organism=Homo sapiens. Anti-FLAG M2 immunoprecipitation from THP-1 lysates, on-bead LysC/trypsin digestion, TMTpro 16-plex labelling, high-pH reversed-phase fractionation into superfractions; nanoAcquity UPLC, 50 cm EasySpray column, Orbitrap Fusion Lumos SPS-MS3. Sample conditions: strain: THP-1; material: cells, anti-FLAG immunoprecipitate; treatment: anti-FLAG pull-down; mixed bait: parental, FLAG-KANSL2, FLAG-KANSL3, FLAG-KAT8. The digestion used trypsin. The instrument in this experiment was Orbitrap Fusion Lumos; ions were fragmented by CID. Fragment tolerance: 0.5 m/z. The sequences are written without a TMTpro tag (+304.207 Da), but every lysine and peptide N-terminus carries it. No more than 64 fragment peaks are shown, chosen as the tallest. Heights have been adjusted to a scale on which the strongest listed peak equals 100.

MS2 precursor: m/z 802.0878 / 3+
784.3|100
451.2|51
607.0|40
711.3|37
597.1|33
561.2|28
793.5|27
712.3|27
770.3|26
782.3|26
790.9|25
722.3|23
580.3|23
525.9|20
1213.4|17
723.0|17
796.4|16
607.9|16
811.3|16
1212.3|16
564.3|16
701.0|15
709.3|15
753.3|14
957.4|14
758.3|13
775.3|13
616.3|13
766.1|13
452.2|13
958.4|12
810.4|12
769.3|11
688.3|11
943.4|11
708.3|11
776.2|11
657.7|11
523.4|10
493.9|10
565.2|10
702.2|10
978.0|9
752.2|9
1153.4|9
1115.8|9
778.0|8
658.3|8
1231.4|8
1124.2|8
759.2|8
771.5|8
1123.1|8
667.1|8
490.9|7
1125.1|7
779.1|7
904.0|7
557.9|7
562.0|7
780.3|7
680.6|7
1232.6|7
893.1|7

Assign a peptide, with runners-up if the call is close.
GQVVENNSVTEFSEEK
Chance of being right: 99%
Competing matches: nothing close

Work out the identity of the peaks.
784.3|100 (unassigned)
451.2|51 (y1)
607.0|40 (unassigned)
711.3|37 (unassigned)
597.1|33 (unassigned)
561.2|28 (a3)
793.5|27 (unassigned)
712.3|27 (unassigned)
770.3|26 (unassigned)
782.3|26 (unassigned)
790.9|25 (unassigned)
722.3|23 (unassigned)
580.3|23 (y2)
525.9|20 (unassigned)
1213.4|17 (unassigned)
723.0|17 (unassigned)
796.4|16 (y4)
607.9|16 (unassigned)
811.3|16 (unassigned)
1212.3|16 (unassigned)
564.3|16 (unassigned)
701.0|15 (unassigned)
709.3|15 (y3)
753.3|14 (unassigned)
957.4|14 (unassigned)
758.3|13 (unassigned)
775.3|13 (unassigned)
616.3|13 (b9(2+))
766.1|13 (unassigned)
452.2|13 (y1 isotope)
958.4|12 (unassigned)
810.4|12 (unassigned)
769.3|11 (unassigned)
688.3|11 (b4)
943.4|11 (y5)
708.3|11 (unassigned)
776.2|11 (unassigned)
657.7|11 (unassigned)
523.4|10 (unassigned)
493.9|10 (unassigned)
565.2|10 (unassigned)
702.2|10 (unassigned)
978.0|9 (unassigned)
752.2|9 (unassigned)
1153.4|9 (unassigned)
1115.8|9 (unassigned)
778.0|8 (unassigned)
658.3|8 (unassigned)
1231.4|8 (b9)
1124.2|8 (unassigned)
759.2|8 (unassigned)
771.5|8 (unassigned)
1123.1|8 (unassigned)
667.1|8 (b10(2+))
490.9|7 (unassigned)
1125.1|7 (unassigned)
779.1|7 (unassigned)
904.0|7 (b14-H2O(2+))
557.9|7 (b8-H2O(2+))
562.0|7 (unassigned)
780.3|7 (unassigned)
680.6|7 (y9(2+))
1232.6|7 (unassigned)
893.1|7 (unassigned)

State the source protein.
Serine/threonine-protein kinase RIO2 (RIOK2, Q9BVS4), residues 405 to 420.

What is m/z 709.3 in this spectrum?
Peak at m/z 709.3, assigned y3: the last 3 residues (EEK), charge 1+.